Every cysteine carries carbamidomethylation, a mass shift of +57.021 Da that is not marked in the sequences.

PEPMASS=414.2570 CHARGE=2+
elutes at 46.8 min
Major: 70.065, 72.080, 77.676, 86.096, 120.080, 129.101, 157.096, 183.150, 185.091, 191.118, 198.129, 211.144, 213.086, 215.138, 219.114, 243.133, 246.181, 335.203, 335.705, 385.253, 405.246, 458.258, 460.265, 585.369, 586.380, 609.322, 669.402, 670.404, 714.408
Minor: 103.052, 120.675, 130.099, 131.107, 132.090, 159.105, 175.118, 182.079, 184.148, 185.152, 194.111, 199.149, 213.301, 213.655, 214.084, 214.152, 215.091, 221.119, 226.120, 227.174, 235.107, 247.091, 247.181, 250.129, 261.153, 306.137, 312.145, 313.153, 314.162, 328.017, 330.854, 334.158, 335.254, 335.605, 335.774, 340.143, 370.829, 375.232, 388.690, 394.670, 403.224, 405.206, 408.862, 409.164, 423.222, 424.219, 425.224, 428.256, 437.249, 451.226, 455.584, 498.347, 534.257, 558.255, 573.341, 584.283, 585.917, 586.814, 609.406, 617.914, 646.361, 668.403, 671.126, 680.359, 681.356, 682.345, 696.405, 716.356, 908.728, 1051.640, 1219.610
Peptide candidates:
* LESLPLR - 90%
Molecular formula: C37H66N10O11; Mass error: +9.9 ppm; Share of listed intensity explained: 21%; Bonds covered: 4 of 6; Protein: O-acetyl-L-homoserine sulfhydrolase (metY, I3R8W6); Species: Haloferax mediterranei; Observed mass: 826.499 Da; Order taken from the database: S3-L4, P5-L6
Peaks accounted for: 175.118: y1+ | 385.253: y3+ | 585.369: y5+ | 714.408: y6+ | 243.133: b2+ | 696.405: y6-H2O+ | 215.138: a2+ | 405.246: precursor-H2O++ | 70.065: P immonium | 86.096: L/I immonium

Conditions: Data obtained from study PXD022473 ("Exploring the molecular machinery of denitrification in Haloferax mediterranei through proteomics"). Source organism: Haloferax mediterranei ATCC 33500. Sample details: strain: R-4 (ATCC 33500); material: membrane fraction (detergent micelles); genotype: wild type; treatment: anaerobic with 50 mM nitrate (denitrifying); time: 6 days anaerobic incubation; medium: 20% salt water with 0.5% yeast extract; extract: Triton X-100 solubilised membrane proteins; method: reversed-phase peptide LC, positive ESI QTOF, Auto MS/MS. The digest was prepared with trypsin. Fragmentation used: CID.